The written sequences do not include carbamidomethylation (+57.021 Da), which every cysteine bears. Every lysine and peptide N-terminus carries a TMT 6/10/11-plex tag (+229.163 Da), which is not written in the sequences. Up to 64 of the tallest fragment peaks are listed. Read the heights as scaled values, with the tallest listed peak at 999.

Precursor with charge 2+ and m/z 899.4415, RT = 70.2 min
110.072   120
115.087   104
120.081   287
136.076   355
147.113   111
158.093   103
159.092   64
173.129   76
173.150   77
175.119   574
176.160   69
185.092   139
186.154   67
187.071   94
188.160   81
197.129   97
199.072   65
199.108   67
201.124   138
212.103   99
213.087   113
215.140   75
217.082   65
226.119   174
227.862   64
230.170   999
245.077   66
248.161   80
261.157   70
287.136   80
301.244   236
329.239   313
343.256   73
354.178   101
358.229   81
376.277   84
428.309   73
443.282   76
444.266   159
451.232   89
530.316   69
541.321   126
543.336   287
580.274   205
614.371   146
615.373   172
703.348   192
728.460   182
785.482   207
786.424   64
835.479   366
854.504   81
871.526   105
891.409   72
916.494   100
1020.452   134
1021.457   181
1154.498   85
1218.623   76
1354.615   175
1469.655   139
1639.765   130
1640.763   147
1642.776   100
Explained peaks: 175.119 = y(1)+ +R, 451.232 = y(3)+ +FE, 580.274 = y(4)+ +E, 1154.498 = y(10)+, 1354.615 = y(12)+ +SL, 1469.655 = y(13)+ +N(deam), 329.239 = b(1)+ +V, 444.266 = b(2)+ +N(deam), 158.093 = y(1)-NH3+, 287.136 = y(2)-NH3+, 301.244 = a(1)+, 120.081 = imm. F, 230.170 = intact tag
Suggested sequence: VN(deam)SLGSEVSDEFER
Conf.: 40%
Other possibilities: VNSLGSEVSDEFER at M+1 25%
Either deamidation, or the instrument picked a heavier isotope.

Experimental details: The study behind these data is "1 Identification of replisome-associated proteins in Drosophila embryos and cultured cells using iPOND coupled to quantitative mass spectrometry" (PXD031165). The sample was prepared from Drosophila melanogaster. Sample conditions: extract: iPOND streptavidin pull-down of EdU-labelled nascent chromatin; multiplexed conditions: EdU pulse and thymidine chase replicates. Proteolysis: trypsin. Peptide fragmentation: HCD.